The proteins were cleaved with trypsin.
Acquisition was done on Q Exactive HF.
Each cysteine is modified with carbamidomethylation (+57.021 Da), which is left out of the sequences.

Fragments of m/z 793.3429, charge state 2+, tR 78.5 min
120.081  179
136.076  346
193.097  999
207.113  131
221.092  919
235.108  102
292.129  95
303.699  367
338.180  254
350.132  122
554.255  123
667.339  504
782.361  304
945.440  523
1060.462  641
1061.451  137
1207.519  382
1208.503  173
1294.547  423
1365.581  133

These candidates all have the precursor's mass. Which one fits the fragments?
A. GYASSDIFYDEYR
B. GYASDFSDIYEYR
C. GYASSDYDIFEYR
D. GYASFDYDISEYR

GYASFDYDISEYR, listed as D. The matched b and y ions number 6 for A, 7 for B, 6 for C and 11 for D.

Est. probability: 99%
Assigned peaks: immonium F (120.081), immonium Y (136.076), a2 (193.097), YA-CO internal (207.113), b2 (221.092), YA internal (235.108), b3 (292.129), y2 (338.180), SFD internal (350.132), y4 (554.255), y5 (667.339), y6 (782.361), y7 (945.440), y8 (1060.462), y9 (1207.519), y10 (1294.547), y11 (1365.581)